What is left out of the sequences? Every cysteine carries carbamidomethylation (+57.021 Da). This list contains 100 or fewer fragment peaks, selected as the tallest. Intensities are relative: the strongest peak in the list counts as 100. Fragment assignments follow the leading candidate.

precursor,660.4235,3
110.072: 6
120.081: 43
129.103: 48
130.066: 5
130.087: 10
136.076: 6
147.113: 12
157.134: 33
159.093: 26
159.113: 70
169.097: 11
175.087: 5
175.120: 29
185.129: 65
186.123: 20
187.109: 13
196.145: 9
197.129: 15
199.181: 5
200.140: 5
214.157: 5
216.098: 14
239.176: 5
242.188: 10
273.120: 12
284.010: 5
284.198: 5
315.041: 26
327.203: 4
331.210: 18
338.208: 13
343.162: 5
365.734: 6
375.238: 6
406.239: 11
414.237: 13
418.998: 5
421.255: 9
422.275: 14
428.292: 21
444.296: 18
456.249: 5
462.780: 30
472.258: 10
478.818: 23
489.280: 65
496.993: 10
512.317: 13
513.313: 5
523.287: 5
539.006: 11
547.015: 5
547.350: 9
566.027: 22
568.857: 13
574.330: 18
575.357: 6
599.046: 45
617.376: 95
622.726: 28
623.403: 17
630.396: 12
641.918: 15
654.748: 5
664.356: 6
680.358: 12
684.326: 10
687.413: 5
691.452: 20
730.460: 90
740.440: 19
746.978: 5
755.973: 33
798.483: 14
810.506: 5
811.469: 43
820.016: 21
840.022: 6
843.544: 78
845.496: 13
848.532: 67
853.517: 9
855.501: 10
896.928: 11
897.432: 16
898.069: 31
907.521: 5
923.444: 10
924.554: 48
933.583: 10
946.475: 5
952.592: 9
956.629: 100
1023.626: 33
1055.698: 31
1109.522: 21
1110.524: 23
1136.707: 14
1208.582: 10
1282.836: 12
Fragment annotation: y(1) (175.120), y(3) (375.238), y(4) (489.280), y(5) (617.376), y(6) (730.460), y(6)^2 (365.734), y(7) (843.544), y(7)^2 (422.275), y(8) (956.629), y(8)^2 (478.818), y(9) (1055.698), y(11) (1282.836), y(11)^2 (641.918), y(12)^2 (691.452), y(13)^2 (755.973), y(14)^2 (820.016), y(15)^2 (848.532), y(15)^3 (566.027), y(16)^2 (898.069), y(16)^3 (599.046), y(17)^2 (933.583), y(17)^3 (622.726), b(2) (185.129), b(3) (284.198), b(8) (811.469), b(8)^2 (406.239), b(9) (924.554), b(9)^2 (462.780), b(10) (1023.626), b(10)^2 (512.317), b(11) (1136.707), b(11)^2 (568.857), y(4)-NH3 (472.258), y(15)-NH3^2 (840.022), b(9)-NH3 (907.521), a(2) (157.134), precursor-NH3^3 (654.748), int GK (186.123), int LK (242.188), int VNL (327.203), int EVN (343.162), int VGKE (414.237), int EVNL (456.249)
Suggested sequence: LAVGKEVNLVLLLKNLSR
Confidence in the match: 99%
Competing matches: none close
Modifications: none
Molecular formula: C90H163N25O24
Calculated mass: 1978.2303 Da
Error: +9.3 ppm
Backbone bonds with an ion: 16 of 17
From protein: Protein-glutamine gamma-glutamyltransferase E (TGM3, Q08188)
Observed mass: 1978.249 Da

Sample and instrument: The sample is from Homo sapiens. Fragmentation type: HCD.